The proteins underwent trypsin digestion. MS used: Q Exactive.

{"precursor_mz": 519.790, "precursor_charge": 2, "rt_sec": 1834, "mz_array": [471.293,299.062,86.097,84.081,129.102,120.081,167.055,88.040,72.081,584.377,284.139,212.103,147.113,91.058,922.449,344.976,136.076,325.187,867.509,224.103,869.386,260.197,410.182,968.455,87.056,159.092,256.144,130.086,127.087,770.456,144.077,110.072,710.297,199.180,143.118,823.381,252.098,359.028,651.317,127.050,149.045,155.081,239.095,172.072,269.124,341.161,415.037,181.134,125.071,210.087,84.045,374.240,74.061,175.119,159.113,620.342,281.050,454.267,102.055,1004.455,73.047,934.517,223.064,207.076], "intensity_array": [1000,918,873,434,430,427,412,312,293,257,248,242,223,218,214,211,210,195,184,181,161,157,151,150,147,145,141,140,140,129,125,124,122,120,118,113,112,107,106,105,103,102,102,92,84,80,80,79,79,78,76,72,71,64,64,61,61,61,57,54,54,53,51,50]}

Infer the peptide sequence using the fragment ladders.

The precursor appears at m/z 519.790 with charge 2+; its neutral mass is 1037.565 Da.

From a start of water plus a proton (19.018), the y ions read from the C-terminal end:
y1 147.113: +128.095 = K
y2 260.197: +113.084 = L/I
y3 374.240: +114.043 = N
y4 471.293: +97.053 = P
y5 584.377: +113.084 = L/I
y6 770.456: +186.079 = W
y7 867.509: +97.053 = P
Interval from the last y ion to the full peptide (MH+): 171.06 = a gap (could be G + N, in either order)

The b series is read from the N-terminus and starts from a proton (1.007):
b2 172.072: +171.065 = a gap (could be G + N, in either order)
b3 269.124: +97.052 = P

From these steps alone: <gap 171.065>PWLPNLK. Any L could be I.

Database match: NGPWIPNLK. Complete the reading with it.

- NG: calculated 171.064, observed 171.065
Peptide mass: 1037.566 Da (calculated).

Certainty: almost certain, 99%
Peak identities: [(471.293, "y4"), (86.097, "immonium L/I"), (84.081, "immonium K-NH3"), (129.102, "y1-H2O"), (584.377, "y5"), (147.113, "y1"), (325.187, "internal IPN"), (867.509, "y7"), (260.197, "y2"), (87.056, "a1"), (159.092, "immonium W"), (130.086, "y1-NH3"), (770.456, "y6"), (144.077, "a2"), (252.098, "b3-NH3"), (172.072, "b2"), (269.124, "b3"), (341.161, "internal GPW"), (374.240, "y3"), (454.267, "y4-NH3")]